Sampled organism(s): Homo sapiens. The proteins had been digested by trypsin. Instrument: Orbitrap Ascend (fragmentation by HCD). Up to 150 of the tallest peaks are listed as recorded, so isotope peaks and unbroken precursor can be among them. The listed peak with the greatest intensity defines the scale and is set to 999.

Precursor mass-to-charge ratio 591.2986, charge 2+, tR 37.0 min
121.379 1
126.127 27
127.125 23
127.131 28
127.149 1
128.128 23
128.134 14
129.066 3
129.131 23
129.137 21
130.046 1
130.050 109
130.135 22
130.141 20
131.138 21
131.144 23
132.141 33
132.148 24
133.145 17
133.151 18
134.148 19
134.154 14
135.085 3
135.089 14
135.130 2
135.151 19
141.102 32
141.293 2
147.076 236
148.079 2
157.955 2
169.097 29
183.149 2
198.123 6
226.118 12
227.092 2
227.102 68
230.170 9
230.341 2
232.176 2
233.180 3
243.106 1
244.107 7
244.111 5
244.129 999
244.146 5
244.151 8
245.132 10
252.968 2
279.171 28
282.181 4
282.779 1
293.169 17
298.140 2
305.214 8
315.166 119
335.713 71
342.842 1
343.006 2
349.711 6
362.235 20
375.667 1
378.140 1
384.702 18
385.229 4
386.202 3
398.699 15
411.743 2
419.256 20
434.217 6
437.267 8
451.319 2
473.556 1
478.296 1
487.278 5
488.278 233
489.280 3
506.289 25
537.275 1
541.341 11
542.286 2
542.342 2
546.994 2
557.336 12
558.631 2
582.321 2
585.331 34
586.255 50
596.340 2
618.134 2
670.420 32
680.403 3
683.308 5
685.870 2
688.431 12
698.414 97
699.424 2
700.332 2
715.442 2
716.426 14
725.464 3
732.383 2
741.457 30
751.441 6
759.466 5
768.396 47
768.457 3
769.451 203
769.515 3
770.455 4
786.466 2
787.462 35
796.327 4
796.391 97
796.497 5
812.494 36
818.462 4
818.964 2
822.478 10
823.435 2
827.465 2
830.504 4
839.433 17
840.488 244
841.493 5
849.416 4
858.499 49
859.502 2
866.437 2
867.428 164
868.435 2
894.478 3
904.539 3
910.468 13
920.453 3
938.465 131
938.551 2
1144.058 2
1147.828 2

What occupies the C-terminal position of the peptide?
The residue is glutamine (Q).

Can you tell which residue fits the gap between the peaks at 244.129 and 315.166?
Peak-to-peak difference 71.037; matches alanine (A), residue mass 71.037.

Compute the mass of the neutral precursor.
The expression (m/z − 1.00728) × 2 evaluates to 1180.583 Da.

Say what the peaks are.
y1 (147.076) | y2 (244.129) | y3 (315.166) | y4 (386.202) | y6 (596.340) | b1 (362.235) | b2 (419.256) | b3 (586.255) | b4 (683.308) | b5 (796.391) | b6 (867.428) | b7 (938.465) | y1-H2O (129.066) | y2-H2O (226.118) | y2-NH3 (227.102) | y3-NH3 (298.140) | b3-H3PO4 (488.278) | b4-H3PO4 (585.331) | b5-H3PO4 (698.414) | b6-H3PO4 (769.451) | b6-H2O (849.416) | b7-H3PO4 (840.488) | b7-H2O (920.453) | a5 (768.396) | a6 (839.433) | a7 (910.468) | internal AP-CO (141.102) | internal AP (169.097) | internal PLA (282.181) | internal S[+79.9663]PL (378.140) | whole tag (305.214) | tag reporter (126.127) | tag reporter (127.125) | tag reporter (127.131) | tag reporter (128.128) | tag reporter (128.134) | tag reporter (129.131) | tag reporter (129.137) | tag reporter (130.135) | tag reporter (130.141) | tag reporter (131.138) | tag reporter (131.144) | tag reporter (132.141) | tag reporter (132.148) | tag reporter (133.145) | tag reporter (133.151) | tag reporter (134.148) | tag reporter (134.154) | tag reporter (135.151) | y1 13C (148.079) | y2 13C (245.132) | b3-H3PO4 13C (489.280) | b5-H3PO4 13C (699.424) | b6-H3PO4 13C (770.455) | b7-H3PO4 13C (841.493) | b6 13C (868.435)

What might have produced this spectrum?
[+304.2071]-GGS[+79.9663]PLAAPQ
P(correct): 99%

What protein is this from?
Catenin delta-2 (CTNND2, Q9UQB3), residues 265 to 273.

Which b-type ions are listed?
b1, b2, b3, b4, b5, b6 and b7.

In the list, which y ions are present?
y1, y2, y3, y4 and y6.

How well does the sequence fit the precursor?
A theoretical m/z of 591.2980 puts the error at +1.1 ppm.